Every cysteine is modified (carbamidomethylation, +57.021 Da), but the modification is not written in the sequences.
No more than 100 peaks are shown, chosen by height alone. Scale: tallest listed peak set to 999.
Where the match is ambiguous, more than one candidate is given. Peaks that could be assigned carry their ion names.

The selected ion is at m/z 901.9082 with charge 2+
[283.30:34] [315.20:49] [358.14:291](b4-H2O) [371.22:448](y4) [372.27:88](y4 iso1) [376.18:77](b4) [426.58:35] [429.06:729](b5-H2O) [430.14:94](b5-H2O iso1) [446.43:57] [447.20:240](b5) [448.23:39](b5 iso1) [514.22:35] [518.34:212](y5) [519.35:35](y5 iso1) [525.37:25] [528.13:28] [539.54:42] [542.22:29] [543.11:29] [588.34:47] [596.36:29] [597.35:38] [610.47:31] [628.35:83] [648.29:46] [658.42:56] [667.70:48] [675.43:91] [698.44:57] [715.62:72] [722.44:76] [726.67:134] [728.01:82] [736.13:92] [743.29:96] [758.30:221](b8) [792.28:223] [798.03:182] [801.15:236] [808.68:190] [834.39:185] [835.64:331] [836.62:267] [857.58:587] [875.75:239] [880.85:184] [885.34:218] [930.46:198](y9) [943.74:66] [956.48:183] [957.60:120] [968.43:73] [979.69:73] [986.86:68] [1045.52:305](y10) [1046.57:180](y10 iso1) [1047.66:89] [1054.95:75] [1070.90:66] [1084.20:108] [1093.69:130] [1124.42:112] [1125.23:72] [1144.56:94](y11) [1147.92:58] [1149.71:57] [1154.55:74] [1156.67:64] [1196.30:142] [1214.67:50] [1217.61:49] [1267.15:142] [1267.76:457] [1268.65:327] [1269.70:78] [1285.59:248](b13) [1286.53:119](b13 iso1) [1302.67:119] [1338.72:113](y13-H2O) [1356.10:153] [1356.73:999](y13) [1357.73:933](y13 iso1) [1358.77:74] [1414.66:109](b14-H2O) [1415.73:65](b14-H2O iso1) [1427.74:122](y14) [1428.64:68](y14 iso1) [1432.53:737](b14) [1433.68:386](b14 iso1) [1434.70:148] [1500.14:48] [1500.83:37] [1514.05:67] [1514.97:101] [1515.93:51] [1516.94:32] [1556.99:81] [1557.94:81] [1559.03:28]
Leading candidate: [+43.0058]-SSASAPDVDDPEAFPALA [0.85]
Modifications: carbamylation on the N-terminus
Formula: C77H115N19O31
Monoisotopic mass: 1801.8006 Da
Bond coverage: 7 of 17
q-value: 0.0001
Observed mass: 1801.802 Da

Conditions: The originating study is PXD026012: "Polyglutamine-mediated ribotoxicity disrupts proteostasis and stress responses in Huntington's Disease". Organisms in this study: Homo sapiens and Mus musculus. Recorded for this sample: method: CID, ion trap MS/MS peak list (MaxQuant). The proteins were cleaved with trypsin. Fragment m/z values are accurate only to about 0.5.